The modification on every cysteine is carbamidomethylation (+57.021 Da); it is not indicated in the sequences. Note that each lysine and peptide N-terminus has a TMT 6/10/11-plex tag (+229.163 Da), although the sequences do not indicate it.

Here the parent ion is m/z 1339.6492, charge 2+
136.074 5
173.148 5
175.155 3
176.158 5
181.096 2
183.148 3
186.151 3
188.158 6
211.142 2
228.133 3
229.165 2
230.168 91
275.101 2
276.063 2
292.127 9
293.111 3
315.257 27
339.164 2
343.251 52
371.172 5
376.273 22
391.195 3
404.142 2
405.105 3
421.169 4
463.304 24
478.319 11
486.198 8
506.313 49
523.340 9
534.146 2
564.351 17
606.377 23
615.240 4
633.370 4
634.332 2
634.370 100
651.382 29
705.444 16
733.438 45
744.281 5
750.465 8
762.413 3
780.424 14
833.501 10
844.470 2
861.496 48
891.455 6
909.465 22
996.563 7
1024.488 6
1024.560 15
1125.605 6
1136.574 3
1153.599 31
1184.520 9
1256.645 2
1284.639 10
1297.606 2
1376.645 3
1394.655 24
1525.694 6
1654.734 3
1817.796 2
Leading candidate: LYQVQYEMPLCDEESTSK (confident)
Molecular formula: C111[13C]8H186N24[15N]2O39S2 | Calculated mass: 2677.3021 Da | Precursor error: -6.8 ppm | Bond coverage: 17 of 17 | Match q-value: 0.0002 | Order taken from the database: none
Fragment annotation: immonium Y 136.074, internal-PL-CO 183.148, internal-PL 211.142, internal-QV 228.133, intact tag 230.168, internal-YE-H2O 275.101, internal-CD 276.063, internal-YQ 292.127, internal-YE 293.111, a1 315.257, b1 343.251, internal-PLC 371.172, y1 376.273, internal-YQV 391.195, internal-CDE 405.105, internal-QYE 421.169, y2 463.304, a2 478.319, internal-PLCD 486.198, b2 506.313, internal-CDEE 534.146, y3 564.351, a3 606.377, internal-PLCDE 615.240, y4-H2O 633.370, b3 634.370, y4 651.382, a4 705.444, b4 733.438, internal-PLCDEE 744.281, y5-H2O 762.413, y5 780.424, a5 833.501, b5-NH3 844.470, b5 861.496, y6-H2O 891.455, y6 909.465, a6 996.563, y7 1024.488, b6 1024.560, a7 1125.605, b7-NH3 1136.574, b7 1153.599, y8 1184.520, a8 1256.645, b8 1284.639, y9 1297.606, y10-H2O 1376.645, y10 1394.655, y11 1525.694, y12 1654.734, y13 1817.796

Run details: Proteins were digested with trypsin. Fragmentation = HCD.